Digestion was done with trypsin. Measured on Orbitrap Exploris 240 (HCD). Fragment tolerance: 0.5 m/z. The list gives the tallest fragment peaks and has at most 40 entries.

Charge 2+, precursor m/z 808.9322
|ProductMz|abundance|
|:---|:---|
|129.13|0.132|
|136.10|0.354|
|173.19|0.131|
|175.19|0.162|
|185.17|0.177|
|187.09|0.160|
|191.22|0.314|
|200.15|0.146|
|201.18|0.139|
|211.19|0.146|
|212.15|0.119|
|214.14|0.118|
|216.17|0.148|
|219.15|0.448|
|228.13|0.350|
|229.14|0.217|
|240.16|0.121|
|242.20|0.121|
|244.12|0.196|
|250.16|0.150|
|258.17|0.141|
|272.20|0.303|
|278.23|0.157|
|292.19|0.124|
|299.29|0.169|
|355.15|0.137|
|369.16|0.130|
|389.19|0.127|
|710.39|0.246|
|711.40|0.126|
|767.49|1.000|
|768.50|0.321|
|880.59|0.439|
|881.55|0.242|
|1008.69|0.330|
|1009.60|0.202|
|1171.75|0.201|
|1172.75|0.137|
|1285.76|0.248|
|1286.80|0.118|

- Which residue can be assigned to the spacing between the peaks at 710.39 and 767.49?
  Peak-to-peak difference 57.10; matches glycine (G), residue mass 57.02.

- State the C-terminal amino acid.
  It is arginine (R).

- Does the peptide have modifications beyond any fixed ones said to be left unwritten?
  None.

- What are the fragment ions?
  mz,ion
136.10,imm. Y
175.19,y(1)
191.22,a(2)
219.15,b(2)
272.20,y(2)
369.16,y(3)-NH3
710.39,y(6)
711.40,y(6) isotope
767.49,y(7)
768.50,y(7) isotope
880.59,y(8)
881.55,y(8) isotope
1008.69,y(9)
1009.60,y(9) isotope
1171.75,y(10)
1172.75,y(10) isotope
1285.76,y(11)
1286.80,y(11) isotope

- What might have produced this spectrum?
  FAINYQLGPNLNPR
Probability correct: 0.99
Other possibilities: none close

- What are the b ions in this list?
  b2.

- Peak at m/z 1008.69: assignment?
  For m/z 1008.69, the assignment is y(9): the last 9 residues (QLGPNLNPR), charge 1+.